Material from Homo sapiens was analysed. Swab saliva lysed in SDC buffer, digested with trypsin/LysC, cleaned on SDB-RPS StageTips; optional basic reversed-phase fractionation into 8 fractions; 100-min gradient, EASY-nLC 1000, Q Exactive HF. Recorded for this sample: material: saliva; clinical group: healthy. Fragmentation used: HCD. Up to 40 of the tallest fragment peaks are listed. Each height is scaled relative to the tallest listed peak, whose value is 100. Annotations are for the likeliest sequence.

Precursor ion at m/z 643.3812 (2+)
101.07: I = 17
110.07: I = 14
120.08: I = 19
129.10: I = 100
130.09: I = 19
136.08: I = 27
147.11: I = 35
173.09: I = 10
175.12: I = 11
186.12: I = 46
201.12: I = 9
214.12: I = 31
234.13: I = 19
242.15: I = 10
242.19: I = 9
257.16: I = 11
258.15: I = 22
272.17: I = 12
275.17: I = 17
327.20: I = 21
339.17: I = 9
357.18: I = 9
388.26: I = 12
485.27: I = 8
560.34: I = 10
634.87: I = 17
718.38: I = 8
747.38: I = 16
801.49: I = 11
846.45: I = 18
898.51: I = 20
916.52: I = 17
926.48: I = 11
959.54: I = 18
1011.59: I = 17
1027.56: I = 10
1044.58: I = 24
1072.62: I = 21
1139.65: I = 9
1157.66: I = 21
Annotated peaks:
147.11 y1 +K
275.17 y2 +Q
388.26 y3 +L
560.34 y5 +TA
801.49 y7 +LQ
916.52 y8 +D
1044.58 y9 +Q
1157.66 y10 +L
242.19 b2 +KL
485.27 b4 +QD
898.51 b8
1011.59 b9 +L
1139.65 b10 +Q
129.10 y1-H2O
130.09 y1-NH3
257.16 y2-H2O
258.15 y2-NH3
1027.56 y9-NH3
634.87 parent-NH3++
357.18 internal-LQD
101.07 Imm-Q
Putative peptide: KLQDLQTALQK
Estimated confidence: 0.99
Backbone bonds with an ion: 8 of 10
Source protein: Keratin, type II cytoskeletal 2 oral (KRT76, Q01546)
Taxon: Homo sapiens
Measured neutral mass: 1284.748 Da